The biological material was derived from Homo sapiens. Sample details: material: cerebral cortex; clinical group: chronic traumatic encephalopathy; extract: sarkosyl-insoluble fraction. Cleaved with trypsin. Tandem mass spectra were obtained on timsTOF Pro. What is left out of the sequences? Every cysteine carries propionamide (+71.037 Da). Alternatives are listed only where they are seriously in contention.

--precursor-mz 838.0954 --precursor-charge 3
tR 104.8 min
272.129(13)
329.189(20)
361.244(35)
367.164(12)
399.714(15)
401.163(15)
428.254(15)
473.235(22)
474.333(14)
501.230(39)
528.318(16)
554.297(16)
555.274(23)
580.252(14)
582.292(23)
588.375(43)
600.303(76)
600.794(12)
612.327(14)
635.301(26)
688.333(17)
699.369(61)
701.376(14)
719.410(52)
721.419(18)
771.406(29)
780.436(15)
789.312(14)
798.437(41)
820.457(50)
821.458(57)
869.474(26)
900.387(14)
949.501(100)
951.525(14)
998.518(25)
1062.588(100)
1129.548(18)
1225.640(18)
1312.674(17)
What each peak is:
361.24	y3 +TLK
474.33	y4 +I
588.38	y5 +N
719.41	y6 +M
820.46	y7 +T
949.50	y8 +E
1062.59	y9 +L
1225.64	y10 +Y
1312.67	y11 +S
272.13	b3 +DGV
501.23	b6 +SAA
600.30	b7 +V
699.37	b8 +V
798.44	b9 +V
869.47	b10 +A
998.52	b11 +E
1129.55	b12 +M
582.29	b7-H2O
780.44	b9-H2O
473.24	a6
Likeliest peptide: DGVSAAVVVAEMASYLETMNITLK (0.99)
Mods: none | Calculated monoisotopic mass: 2511.2601 Da | Error: +1.7 ppm | Bond coverage: 17 of 23 | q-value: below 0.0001 | Protein match: Glucose 1,6-bisphosphate synthase (PGM2L1, Q6PCE3) | Residues: 449-472 | Taxon: Homo sapiens | Observed mass: 2511.264 Da